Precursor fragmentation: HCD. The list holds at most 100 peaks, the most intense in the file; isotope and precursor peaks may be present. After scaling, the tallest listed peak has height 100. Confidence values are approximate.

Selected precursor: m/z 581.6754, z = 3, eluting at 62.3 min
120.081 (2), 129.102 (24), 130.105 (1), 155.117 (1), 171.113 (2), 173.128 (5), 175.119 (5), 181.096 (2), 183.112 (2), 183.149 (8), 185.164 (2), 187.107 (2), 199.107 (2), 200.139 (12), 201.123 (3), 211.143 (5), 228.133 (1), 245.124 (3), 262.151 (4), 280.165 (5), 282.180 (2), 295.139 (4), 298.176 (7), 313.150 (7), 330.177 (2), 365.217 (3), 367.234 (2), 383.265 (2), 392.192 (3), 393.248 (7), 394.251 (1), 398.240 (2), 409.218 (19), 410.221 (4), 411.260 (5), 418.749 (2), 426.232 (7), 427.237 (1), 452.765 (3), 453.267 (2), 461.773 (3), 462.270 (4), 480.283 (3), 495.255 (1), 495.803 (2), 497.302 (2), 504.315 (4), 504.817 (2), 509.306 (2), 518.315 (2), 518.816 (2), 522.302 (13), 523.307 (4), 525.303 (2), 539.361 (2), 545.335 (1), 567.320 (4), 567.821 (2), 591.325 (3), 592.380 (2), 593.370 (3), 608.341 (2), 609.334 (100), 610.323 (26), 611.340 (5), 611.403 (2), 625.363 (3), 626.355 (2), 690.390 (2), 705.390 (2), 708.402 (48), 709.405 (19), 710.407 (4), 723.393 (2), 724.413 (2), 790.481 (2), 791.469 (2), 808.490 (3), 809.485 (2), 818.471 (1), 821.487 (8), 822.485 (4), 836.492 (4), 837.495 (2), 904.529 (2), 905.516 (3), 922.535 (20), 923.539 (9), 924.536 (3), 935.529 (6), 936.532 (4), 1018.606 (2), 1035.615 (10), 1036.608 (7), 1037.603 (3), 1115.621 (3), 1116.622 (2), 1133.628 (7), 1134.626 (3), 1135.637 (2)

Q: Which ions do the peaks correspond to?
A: imm F (120.081) | internal PT-CO (171.113) | internal IS-CO (173.128) | y(1) (175.119) | internal PT-H2O (181.096) | b(2)-NH3 (183.112) | internal PI-CO (183.149) | internal VS (187.107) | internal PT (199.107) | b(2) (200.139) | internal IS (201.123) | internal PI (211.143) | internal NL (228.133) | y(2)-NH3 (245.124) | y(2) (262.151) | b(3)-NH3 (280.165) | internal PTN-H2O (295.139) | internal PIS (298.176) | internal PTN (313.150) | y(3)-NH3 (392.192) | b(4)-NH3 (393.248) | b(4)-NH3 13C (394.251) | y(3) (409.218) | y(3) 13C (410.221) | internal PISI (411.260) | internal IPTN (426.232) | internal IPTN 13C (427.237) | b(9)-H2O++ (452.765) | b(9)-H2O++ 13C (453.267) | b(9)++ (461.773) | b(5)-NH3 (480.283) | b(5) (497.302) | b(10)-H2O++ (509.306) | b(10)++ (518.315) | b(10)++ 13C (518.816) | y(4) (522.302) | y(4) 13C (523.307) | internal PTNLV (525.303) | y(10)++ (567.320) | y(10)++ 13C (567.821) | y(5)-H2O (591.325) | b(6)-H2O (592.380) | b(6)-NH3 (593.370) | y(5) (609.334) | y(6)-H2O (690.390) | y(6) (708.402) | y(6) 13C (709.405) | y(6) 13C2 (710.407) | b(8)-H2O (790.481) | b(8)-NH3 (791.469) | b(8) (808.490) | y(7) (821.487) | y(7) 13C (822.485) | y(15)++ (836.492) | b(9)-H2O (904.529) | b(9) (922.535) | b(9) 13C (923.539) | b(9) 13C2 (924.536) | y(8) (935.529) | y(8) 13C (936.532) | b(10) (1035.615) | y(10)-H2O (1115.621) | y(10)-H2O 13C (1116.622) | y(10) (1133.628) | y(10) 13C (1134.626) | y(10) 13C2 (1135.637)

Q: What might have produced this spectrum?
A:
1) AKPISIPTNLVSLFSR, probability 0.99

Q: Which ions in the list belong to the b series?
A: b2, b5, b8, b9 and b10.

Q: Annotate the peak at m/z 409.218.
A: Assignment for m/z 409.218: y(3), i.e. the last 3 residues (FSR), charge 1+.